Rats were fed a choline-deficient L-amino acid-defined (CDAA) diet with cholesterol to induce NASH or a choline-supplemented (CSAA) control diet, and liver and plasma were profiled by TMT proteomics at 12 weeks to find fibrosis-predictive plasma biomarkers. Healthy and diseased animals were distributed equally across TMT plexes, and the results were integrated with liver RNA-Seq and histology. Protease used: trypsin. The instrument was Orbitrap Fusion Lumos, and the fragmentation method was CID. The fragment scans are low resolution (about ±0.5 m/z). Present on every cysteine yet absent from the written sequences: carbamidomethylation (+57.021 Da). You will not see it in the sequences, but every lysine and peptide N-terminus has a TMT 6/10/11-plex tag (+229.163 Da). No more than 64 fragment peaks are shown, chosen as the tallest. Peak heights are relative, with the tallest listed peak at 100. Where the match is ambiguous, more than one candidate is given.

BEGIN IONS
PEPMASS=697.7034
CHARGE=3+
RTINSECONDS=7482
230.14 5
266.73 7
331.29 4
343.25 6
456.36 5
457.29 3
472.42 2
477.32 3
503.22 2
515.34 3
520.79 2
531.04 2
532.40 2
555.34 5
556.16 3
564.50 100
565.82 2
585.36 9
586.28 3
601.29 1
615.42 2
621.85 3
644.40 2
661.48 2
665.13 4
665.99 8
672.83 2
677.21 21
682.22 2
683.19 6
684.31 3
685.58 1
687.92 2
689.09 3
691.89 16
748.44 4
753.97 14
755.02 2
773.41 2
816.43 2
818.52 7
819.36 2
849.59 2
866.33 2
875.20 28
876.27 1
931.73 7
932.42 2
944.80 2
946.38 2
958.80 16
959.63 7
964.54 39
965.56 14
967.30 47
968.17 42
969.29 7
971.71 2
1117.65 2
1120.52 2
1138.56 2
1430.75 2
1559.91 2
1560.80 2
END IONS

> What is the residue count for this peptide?
It contains 13 residues.

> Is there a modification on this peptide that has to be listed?
Negative.

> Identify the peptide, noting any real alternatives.
LLEYTDSSYEEKR (99%)

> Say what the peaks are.
* 532.40 = y2
* 266.73 = y2^2
* 331.29 = y3^2
* 477.32 = y5^2
* 564.50 = y7^2
* 621.85 = y8^2
* 753.97 = y10^2
* 503.22 = y10^3
* 818.52 = y11^2
* 875.20 = y12^2
* 343.25 = b1
* 456.36 = b2
* 585.36 = b3
* 748.44 = b4
* 849.59 = b5
* 964.54 = b6
* 1138.56 = b8
* 1430.75 = b10
* 1559.91 = b11
* 958.80 = b12^2
* 515.34 = y2-NH3
* 644.40 = y3-NH3
* 555.34 = y7-H2O^2
* 691.89 = prec-H2O^3
* 586.28 = b3 M+1
* 965.56 = b6 M+1
* 1560.80 = b11 M+1

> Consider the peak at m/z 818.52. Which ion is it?
Ion y11^2 is the peak at m/z 818.52: the last 11 residues (EYTDSSYEEKR), charge 2+.

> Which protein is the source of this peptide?
Glutathione S-transferase Mu 4 (Gstm4, Q5BK56), residues 20 to 32 (other genes whose proteins hold it: 6).